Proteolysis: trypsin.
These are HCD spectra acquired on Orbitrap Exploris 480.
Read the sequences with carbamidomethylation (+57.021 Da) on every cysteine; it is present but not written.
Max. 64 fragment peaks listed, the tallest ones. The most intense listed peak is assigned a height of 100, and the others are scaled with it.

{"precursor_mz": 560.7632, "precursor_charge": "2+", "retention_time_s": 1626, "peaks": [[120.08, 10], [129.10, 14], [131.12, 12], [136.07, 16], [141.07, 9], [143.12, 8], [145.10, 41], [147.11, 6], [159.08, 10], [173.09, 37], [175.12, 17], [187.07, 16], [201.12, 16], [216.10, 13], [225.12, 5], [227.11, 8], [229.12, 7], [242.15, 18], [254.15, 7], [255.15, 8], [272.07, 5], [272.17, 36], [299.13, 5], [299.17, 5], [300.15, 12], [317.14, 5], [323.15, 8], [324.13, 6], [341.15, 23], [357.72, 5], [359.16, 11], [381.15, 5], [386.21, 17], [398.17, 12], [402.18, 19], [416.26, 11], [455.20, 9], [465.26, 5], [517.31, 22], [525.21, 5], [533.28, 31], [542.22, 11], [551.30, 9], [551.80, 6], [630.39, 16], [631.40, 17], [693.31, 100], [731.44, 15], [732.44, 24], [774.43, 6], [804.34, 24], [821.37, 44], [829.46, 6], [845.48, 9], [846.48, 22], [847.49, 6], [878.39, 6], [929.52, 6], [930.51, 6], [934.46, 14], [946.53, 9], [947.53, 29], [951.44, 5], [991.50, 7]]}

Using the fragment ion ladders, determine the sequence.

Taking the precursor at m/z 560.7632 with its charge of 2+, we get a neutral mass of 1119.512 Da.

The y ladder begins at 19.018 (water plus a proton) and is read from the C-terminus:
y1 175.12: +156.10 = R
y2 272.17: +97.05 = P
y3 386.21: +114.04 = N
y4 533.28: +147.07 = F
y5 693.31: +160.03 = C(+57.02)
y6 821.37: +128.06 = Q
y7 934.46: +113.09 = L/I
Taking the last y ion from MH+ leaves 186.06 = perhaps A + D, or E + G (order unknown)

Starting from a proton (1.007), the b series reads from the N-terminus:
b? 187.07: +186.06 = perhaps W, or A + D, or E + G (order unknown)
b? 300.15: +113.08 = L/I

Result: [gap 186.06]LQCFNPR, incomplete where a mass is shown. L stands for leucine or isoleucine, which have the same mass.

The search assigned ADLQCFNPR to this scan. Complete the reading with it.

AD accounts for the 186.06 gap (calc. 186.064).
The whole peptide comes to 1119.513 Da, against 1119.512 measured.

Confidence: 99%
Peak annotations:
- 120.08: immonium F
- 159.08: a2
- 175.12: y1
- 187.07: b2
- 255.15: y2-NH3
- 272.17: y2
- 300.15: b3
- 386.21: y3
- 402.18: int. LQC
- 533.28: y4
- 693.31: y5
- 804.34: y6-NH3
- 821.37: y6
- 934.46: y7